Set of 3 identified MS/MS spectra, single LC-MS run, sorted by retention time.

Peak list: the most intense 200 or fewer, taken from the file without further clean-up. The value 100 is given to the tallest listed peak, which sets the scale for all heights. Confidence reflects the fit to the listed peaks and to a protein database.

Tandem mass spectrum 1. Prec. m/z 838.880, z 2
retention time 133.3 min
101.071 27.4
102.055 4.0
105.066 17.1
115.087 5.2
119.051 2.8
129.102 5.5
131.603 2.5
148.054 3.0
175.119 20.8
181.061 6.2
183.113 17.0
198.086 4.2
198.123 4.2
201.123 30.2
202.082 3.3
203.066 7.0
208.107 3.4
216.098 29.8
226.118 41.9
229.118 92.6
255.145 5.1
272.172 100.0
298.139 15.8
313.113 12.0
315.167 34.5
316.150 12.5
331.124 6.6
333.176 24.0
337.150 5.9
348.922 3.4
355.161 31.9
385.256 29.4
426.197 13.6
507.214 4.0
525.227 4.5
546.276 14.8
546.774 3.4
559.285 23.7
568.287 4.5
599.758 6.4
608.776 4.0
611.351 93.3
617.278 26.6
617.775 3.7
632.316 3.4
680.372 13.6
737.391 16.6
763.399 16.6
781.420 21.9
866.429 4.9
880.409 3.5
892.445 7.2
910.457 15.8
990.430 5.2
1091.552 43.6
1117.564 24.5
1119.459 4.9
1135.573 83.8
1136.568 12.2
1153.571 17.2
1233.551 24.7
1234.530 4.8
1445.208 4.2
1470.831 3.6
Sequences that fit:
- LDSQPQETS(ph)PELPR (confidence 0.98)
Elemental formula: C67H110N19O29P; Share of listed intensity explained: 70%; Protein match: TRAF-type zinc finger domain-containing protein 1 (TRAFD1, O14545)
Ion assignments:
Q immonium 101.071
E immonium 102.055
y1 175.119
int SQ-H2O 198.086
int QP-CO 198.123
a2 201.123
int DS 203.066
int SQ 216.098
int QP 226.118
b2 229.118
y2-NH3 255.145
y2 272.172
b3-H2O 298.139
int DSQ-H2O 313.113
b3 316.150
int DSQ 331.124
int PQE-H2O 337.150
int PQE 355.161
y3 385.256
b4-H2O 426.197
y10-H3PO4++ 568.287
y5 611.351
y10++ 617.278
y10++ iso1 617.775
y11-H3PO4++ 632.316
y6-H3PO4 680.372
y7-H3PO4 781.420
y8-H3PO4 910.457
y8-H2O 990.430
y10-H3PO4 1135.573
y10-H3PO4 iso1 1136.568
y10 1233.551

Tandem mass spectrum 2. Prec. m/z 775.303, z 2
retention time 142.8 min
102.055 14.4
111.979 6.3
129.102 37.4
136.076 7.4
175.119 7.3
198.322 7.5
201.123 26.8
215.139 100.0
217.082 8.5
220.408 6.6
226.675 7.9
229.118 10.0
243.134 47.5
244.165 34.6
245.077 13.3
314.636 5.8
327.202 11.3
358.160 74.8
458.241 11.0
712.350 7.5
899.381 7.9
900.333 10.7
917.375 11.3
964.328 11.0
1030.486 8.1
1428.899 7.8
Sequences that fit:
- LEDLDTC(cam)M(ox)MT(ph)PK (confidence 0.95)
Elemental formula: C59H101N14O26PS3; Share of listed intensity explained: 82%; Protein match: F-actin-uncapping protein LRRC16A (CARMIL1, Q5VZK9)
Ion assignments:
E immonium 102.055
y1-H2O 129.102
int DL-CO 201.123
a2 215.139
int DT 217.082
int DL 229.118
b2 243.134
y2 244.165
int ED 245.077
y3-H3PO4 327.202
b3 358.160
y4-H3PO4 458.241
y7-CH4SO 900.333
y7 964.328

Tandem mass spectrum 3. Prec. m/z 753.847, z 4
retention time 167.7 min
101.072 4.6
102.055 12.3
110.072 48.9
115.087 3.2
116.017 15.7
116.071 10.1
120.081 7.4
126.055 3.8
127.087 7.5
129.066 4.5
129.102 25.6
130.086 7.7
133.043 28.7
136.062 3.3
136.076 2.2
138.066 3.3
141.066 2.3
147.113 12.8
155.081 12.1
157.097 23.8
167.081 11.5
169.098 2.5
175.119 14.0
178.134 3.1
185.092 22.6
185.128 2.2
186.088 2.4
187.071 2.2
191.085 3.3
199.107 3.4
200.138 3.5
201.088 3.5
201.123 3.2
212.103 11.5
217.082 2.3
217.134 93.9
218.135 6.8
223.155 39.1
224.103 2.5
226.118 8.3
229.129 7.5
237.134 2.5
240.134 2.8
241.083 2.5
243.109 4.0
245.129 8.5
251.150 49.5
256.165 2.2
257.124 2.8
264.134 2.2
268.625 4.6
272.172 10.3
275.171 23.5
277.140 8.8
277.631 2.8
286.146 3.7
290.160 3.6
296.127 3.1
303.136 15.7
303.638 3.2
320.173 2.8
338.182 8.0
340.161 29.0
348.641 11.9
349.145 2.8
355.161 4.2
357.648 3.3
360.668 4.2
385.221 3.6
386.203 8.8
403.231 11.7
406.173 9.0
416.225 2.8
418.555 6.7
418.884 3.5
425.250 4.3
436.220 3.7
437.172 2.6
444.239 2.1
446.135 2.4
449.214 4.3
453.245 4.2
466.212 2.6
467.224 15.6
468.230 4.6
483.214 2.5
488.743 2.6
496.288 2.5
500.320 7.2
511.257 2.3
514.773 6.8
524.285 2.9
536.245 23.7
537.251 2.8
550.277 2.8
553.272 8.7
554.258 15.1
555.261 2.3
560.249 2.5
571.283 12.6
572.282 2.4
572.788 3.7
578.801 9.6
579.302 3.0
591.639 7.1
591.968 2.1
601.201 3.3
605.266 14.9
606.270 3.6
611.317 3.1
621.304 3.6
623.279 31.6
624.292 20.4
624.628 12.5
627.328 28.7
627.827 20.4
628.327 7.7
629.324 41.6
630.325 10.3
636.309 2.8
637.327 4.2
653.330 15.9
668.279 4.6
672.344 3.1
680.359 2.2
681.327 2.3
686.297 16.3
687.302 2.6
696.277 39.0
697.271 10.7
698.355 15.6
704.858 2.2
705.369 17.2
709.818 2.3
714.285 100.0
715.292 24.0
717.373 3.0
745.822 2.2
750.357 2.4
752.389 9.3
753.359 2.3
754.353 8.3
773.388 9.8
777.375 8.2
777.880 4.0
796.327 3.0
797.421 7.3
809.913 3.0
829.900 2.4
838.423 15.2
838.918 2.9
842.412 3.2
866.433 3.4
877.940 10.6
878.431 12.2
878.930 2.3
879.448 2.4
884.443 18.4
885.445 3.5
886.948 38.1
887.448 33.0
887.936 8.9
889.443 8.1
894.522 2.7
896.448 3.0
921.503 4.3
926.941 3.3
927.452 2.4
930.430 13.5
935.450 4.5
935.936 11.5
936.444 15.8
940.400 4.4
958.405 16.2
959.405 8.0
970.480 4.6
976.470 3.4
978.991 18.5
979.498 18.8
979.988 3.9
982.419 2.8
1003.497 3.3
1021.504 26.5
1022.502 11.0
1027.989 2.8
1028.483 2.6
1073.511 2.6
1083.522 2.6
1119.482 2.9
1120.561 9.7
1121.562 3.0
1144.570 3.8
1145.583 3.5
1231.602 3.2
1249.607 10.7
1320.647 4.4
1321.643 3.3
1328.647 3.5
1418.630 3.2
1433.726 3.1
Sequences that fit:
- HISESC(cam)PFPSPGGQLAEVHSVS(ph)PEQGAK (confidence 0.95)
Elemental formula: C126H195N36O46PS; Share of listed intensity explained: 66%; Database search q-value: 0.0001; Protein match: Probable ATP-dependent RNA helicase DDX59 (DDX59, Q5T1V6)
Ion assignments:
Q immonium 101.072
E immonium 102.055
H immonium 110.072
F immonium 120.081
int PG-CO 127.087
int GA 129.066
y1-H2O 129.102
y1-NH3 130.086
C(cam) immonium 133.043
y1 147.113
int PG 155.081
int PS-CO 157.097
int PS-H2O 167.081
int PS 185.092
int LA 185.128
int GQ 186.088
y2-H2O 200.138
int AE 201.088
y2-NH3 201.123
int PGG 212.103
int SE 217.082
int PF-CO 217.134
int PF-CO iso1 218.135
a2 223.155
int VH 237.134
int GGQ 243.109
int PF 245.129
b2 251.150
int QGA 257.124
b5-H2O++ 268.625
y3 275.171
b5++ 277.631
b3-H2O 320.173
b3 338.182
int PGGQ 340.161
b6-H2O++ 348.641
b6-H2O++ iso1 349.145
int PEQ 355.161
b6++ 357.648
y4-H2O 385.221
y4-NH3 386.203
y4 403.231
b7++ 406.173
b4-H2O 449.214
int PGGQL 453.245
b4 467.224
b4 iso1 468.230
y10-H3PO4++ 511.257
int PGGQLA 524.285
b5-H2O 536.245
b5-H2O iso1 537.251
b5 554.258
b5 iso1 555.261
y10++ 560.249
y6-H2O 611.317
y18+++ 624.292
y18+++ iso1 624.628
y6 629.324
y6 iso1 630.325
a6 686.297
a6 iso1 687.302
b6-H2O 696.277
y13++ 709.818
b6 714.285
b6 iso1 715.292
y14-H3PO4++ 717.373
y7 796.327
y8-H3PO4 797.421
y16-H3PO4++ 809.913
y17-H3PO4++ 838.423
y17-H3PO4++ iso1 838.918
y9-H3PO4 884.443
y9-H3PO4 iso1 885.445
y18-H3PO4++ 886.948
y18-H3PO4++ iso1 887.448
y18++ 935.936
y18++ iso1 936.444
b8-H2O 940.400
b8 958.405
b8 iso1 959.405
y20-H3PO4++ 978.991
y20-H3PO4++ iso1 979.498
y9 982.419
y10-H3PO4 1021.504
y10-H3PO4 iso1 1022.502
y20++ 1027.989
y20++ iso1 1028.483
y10 1119.482
y12-H3PO4 1249.607
y13-H3PO4 1320.647
y13-H3PO4 iso1 1321.643
y13 1418.630
y14-H3PO4 1433.726

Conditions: Species: Homo sapiens. Proteins were cut into peptides with trypsin. The instrument was Q Exactive Plus, and the fragmentation method was HCD.